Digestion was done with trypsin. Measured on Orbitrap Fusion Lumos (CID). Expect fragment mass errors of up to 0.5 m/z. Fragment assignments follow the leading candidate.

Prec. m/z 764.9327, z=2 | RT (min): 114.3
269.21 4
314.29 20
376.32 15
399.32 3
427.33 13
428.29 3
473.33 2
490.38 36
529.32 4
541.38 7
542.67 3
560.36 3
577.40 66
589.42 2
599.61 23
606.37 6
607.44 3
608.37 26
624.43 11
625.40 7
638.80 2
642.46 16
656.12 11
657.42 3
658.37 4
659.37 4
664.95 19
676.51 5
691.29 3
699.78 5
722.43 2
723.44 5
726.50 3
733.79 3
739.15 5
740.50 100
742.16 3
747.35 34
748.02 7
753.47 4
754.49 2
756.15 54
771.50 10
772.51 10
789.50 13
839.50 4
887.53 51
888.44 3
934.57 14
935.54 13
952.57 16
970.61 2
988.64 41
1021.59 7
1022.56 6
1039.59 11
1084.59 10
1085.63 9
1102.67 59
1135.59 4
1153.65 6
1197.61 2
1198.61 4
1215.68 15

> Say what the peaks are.
376.32 (y1); 490.38 (y2); 577.40 (y3); 740.50 (y4); 887.53 (y5); 988.64 (y6); 1102.67 (y7); 1215.68 (y8); 608.37 (y8++); 664.95 (y9++); 314.29 (b3); 427.33 (b4); 541.38 (b5); 642.46 (b6); 789.50 (b7); 952.57 (b8); 1039.59 (b9); 1153.65 (b10); 473.33 (y2-NH3); 560.36 (y3-NH3); 722.43 (y4-H2O); 723.44 (y4-NH3); 970.61 (y6-H2O); 1084.59 (y7-H2O); 1197.61 (y8-H2O); 1198.61 (y8-NH3); 599.61 (y8-H2O++); 656.12 (y9-H2O++); 624.43 (b6-H2O); 771.50 (b7-H2O); 772.51 (b7-NH3); 934.57 (b8-H2O); 1021.59 (b9-H2O); 1135.59 (b10-H2O); 399.32 (a4); 756.15 (precursor-H2O++); 428.29 (b4 isotope); 888.44 (y5 isotope)

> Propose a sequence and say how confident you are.
SLIINTFYSNK[TMT6plex] (99%)